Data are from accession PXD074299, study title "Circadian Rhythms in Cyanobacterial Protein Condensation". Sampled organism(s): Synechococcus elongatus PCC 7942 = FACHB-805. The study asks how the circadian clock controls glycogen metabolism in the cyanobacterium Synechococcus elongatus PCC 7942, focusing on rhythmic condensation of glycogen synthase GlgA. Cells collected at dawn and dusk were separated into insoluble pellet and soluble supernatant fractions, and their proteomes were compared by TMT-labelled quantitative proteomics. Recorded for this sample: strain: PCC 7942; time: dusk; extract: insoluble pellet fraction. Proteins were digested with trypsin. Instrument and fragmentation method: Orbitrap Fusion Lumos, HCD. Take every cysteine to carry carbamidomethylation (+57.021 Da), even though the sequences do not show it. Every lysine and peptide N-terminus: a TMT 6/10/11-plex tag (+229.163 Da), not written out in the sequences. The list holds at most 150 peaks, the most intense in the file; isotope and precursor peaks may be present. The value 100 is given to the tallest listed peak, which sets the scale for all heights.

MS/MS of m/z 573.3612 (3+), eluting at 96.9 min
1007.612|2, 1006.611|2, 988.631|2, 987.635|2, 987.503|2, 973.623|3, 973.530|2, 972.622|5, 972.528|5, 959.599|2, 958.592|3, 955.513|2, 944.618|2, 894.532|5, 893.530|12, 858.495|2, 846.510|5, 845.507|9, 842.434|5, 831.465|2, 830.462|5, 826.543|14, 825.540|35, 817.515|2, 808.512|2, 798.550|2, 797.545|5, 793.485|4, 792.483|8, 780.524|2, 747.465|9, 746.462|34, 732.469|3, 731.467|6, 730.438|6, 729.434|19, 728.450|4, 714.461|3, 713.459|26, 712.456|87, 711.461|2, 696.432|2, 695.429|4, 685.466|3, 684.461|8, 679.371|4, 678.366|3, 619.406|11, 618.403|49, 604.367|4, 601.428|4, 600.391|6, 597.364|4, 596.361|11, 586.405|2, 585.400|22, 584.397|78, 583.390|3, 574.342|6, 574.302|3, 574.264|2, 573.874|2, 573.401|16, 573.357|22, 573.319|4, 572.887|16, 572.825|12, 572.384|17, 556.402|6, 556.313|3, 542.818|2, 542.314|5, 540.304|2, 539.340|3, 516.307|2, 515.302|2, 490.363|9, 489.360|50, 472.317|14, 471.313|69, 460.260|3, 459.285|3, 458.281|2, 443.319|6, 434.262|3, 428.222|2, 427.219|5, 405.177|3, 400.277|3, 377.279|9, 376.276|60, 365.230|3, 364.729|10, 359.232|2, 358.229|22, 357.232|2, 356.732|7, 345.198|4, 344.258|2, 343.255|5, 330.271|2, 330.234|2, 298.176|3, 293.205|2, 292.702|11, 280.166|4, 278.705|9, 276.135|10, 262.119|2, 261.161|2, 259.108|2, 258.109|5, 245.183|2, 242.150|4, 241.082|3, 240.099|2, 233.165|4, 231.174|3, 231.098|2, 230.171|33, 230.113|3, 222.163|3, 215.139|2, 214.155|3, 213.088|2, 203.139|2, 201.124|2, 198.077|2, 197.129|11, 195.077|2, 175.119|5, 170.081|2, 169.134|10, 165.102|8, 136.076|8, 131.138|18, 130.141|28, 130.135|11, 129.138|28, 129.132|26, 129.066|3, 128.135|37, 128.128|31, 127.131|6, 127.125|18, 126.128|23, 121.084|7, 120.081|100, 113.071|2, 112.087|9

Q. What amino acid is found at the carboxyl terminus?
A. The residue is lysine (K).

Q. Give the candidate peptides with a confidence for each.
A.
1) QLIQLFQELK: very high

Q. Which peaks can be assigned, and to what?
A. 120.081 is imm F, 712.456 is b_4, 584.397 is b_3, 471.313 is b_2, 376.276 is y_1, 489.360 is y_2, 618.403 is y_3, 128.135 is reporter ion, 825.540 is b_5, 746.462 is y_4, 230.171 is whole tag, 128.128 is reporter ion, 129.138 is reporter ion, 130.141 is reporter ion, 129.132 is reporter ion, 713.459 is b_4 isotope, 126.128 is reporter ion, 358.229 is b_1, 585.400 is b_3 isotope, 573.357 is precursor 3+, 729.434 is y_4-NH3, 131.138 is reporter ion, 127.125 is reporter ion, 826.543 is b_5 isotope, 472.317 is b_2 isotope, 893.530 is y_5, 619.406 is y_3 isotope, 130.135 is reporter ion, 276.135 is int. FQ, 364.729 is y_4-H2O 2+, 377.279 is y_1 isotope, 747.465 is y_4 isotope, 490.363 is y_2 isotope, 684.461 is a_4, 121.084 is imm F isotope, 127.131 is reporter ion, 556.402 is a_3, 600.391 is y_3-H2O, 443.319 is a_2, 730.438 is y_4-NH3 isotope, 797.545 is a_5, 258.109 is int. QE, 894.532 is y_5 isotope, 233.165 is int. LF-CO, 242.150 is int. IQ, 695.429 is b_4-NH3, 728.450 is y_4-H2O, 230.113 is int. QE-CO, 214.155 is int. IQ-CO, 231.174 is whole tag isotope, 685.466 is a_4 isotope, 714.461 is b_4 2nd isotope, 405.177 is int. FQE, 365.230 is y_4-H2O 2+ isotope, 330.234 is a_1, 359.232 is b_1 isotope, 808.512 is b_5-NH3, 240.099 is int. QE-H2O, 259.108 is int. QE isotope, 586.405 is b_3 2nd isotope, 245.183 is y_2 2+, 798.550 is a_5 isotope, 1006.611 is y_6, 261.161 is int. LF, 1007.612 is y_6 isotope, 696.432 is b_4-NH3 isotope

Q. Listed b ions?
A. b1, b2, b3, b4 and b5.

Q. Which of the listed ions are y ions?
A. y1, y2, y3, y4, y5 and y6.

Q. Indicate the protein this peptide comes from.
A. ATPase (Synpcc7942_0560, Q31QS7), residues 176 to 185 (shared; other genes: 1).